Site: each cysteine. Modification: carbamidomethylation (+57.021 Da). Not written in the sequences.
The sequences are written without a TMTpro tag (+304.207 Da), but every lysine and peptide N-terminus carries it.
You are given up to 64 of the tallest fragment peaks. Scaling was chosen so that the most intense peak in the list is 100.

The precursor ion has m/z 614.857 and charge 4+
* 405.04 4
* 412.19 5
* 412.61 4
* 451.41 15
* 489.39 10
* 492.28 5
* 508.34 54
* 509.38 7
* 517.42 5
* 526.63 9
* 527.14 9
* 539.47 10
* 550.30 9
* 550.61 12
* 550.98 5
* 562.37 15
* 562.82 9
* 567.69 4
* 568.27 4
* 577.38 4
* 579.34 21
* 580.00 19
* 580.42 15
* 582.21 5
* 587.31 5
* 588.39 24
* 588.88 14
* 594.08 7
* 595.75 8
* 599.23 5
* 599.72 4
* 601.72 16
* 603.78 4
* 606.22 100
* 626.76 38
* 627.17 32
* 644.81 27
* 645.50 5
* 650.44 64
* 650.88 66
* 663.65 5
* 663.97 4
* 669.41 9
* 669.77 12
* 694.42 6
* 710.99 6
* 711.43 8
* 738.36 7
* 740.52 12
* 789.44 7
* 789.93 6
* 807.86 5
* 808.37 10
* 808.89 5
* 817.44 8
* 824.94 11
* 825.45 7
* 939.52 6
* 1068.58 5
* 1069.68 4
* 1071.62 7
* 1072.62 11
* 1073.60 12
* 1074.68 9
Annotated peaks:
451.41	y1 +K
579.34	y2 +Q
650.44	y3 +A
627.17	y9^2+
Possible peptides: {"FGALLGLGLGMGWGATAQK": "60%"}
Precursor neutral mass: 2455.399 Da

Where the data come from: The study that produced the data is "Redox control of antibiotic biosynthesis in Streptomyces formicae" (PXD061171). The specimen is from Streptomyces formicae. Sample details: material: whole-cell biomass; medium: SFM agar; time: 5 days growth. Digestion enzyme: trypsin. Setup: Orbitrap Eclipse, CID. Low-resolution MS/MS; allow 0.5 m/z on fragment masses.